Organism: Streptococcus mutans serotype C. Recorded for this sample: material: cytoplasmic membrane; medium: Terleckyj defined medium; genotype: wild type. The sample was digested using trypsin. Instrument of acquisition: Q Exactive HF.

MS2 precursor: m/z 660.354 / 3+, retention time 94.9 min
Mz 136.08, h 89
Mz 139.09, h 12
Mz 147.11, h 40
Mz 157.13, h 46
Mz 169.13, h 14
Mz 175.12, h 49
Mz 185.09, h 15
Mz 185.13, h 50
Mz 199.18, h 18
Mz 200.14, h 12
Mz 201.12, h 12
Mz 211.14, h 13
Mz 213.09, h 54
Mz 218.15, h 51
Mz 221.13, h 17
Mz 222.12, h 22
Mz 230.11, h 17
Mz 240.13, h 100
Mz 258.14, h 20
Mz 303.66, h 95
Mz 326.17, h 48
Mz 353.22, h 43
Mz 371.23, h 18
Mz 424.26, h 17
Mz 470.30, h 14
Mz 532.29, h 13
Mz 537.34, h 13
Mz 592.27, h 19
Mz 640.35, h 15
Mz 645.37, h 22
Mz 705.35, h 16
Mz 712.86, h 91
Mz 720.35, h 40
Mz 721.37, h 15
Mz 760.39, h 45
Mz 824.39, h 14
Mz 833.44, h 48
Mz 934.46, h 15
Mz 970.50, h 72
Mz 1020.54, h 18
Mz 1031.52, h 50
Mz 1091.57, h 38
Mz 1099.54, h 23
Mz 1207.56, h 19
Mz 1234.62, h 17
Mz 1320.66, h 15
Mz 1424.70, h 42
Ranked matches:
* EKLALPDIEHLMLEEAK (confidence 98%)
Chemical formula: C88H147N21O28S
Theoretical neutral mass: 1978.0445 Da
Share of listed intensity explained: 61%
Taxon: Streptococcus mutans
Measured neutral mass: 1978.040 Da
Fragment assignments: {"147.11": "y(1)", "157.13": "internal LA-CO", "185.09": "internal PD-CO", "185.13": "internal LA", "200.14": "y(2)-H2O", "201.12": "y(2)-NH3", "211.14": "internal LP", "213.09": "internal PD", "218.15": "y(2)", "240.13": "b(2)-H2O", "258.14": "b(2)", "326.17": "internal LPD", "353.22": "b(3)-H2O", "371.23": "b(3)", "424.26": "b(4)-H2O", "537.34": "b(5)-H2O", "592.27": "internal PDIEH", "705.35": "internal PDIEHL", "712.86": "y(12)++", "720.35": "y(6)", "760.39": "y(13)-H2O++", "833.44": "y(7)", "970.50": "y(8)", "1099.54": "y(9)", "1424.70": "y(12)"}